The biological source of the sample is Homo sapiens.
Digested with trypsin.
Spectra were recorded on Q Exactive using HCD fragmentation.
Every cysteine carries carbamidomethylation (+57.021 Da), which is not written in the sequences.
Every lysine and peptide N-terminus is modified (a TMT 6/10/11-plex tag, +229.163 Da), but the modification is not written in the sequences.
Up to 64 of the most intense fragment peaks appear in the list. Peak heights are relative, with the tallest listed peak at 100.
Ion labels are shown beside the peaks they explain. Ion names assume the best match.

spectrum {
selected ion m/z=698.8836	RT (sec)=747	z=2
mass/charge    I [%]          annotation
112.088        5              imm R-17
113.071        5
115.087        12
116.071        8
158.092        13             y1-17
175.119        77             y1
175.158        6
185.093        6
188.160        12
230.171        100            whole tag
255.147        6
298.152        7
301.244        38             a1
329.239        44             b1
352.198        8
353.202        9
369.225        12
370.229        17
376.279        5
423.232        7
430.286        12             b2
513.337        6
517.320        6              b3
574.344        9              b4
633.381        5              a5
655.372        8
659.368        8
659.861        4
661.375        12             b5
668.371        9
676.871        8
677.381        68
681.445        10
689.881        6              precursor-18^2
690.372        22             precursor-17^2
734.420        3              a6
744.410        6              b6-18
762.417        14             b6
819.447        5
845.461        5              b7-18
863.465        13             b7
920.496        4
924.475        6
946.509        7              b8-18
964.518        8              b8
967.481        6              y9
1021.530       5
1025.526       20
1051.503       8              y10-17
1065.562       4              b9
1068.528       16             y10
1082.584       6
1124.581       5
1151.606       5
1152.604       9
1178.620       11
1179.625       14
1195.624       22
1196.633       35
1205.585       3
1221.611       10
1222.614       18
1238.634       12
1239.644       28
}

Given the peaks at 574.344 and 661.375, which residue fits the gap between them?
That is a gap of 87.031, so it matches serine (S) (residue mass 87.032).

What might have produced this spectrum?
VTSGSTTTTR[Deamidated]R (90%)

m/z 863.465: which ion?
The peak at m/z 863.465 belongs to b7, i.e. the first 7 residues (VTSGSTT), charge 1+.

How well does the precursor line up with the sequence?
Referenced to the computed m/z of 698.8833, the error is +0.4 ppm.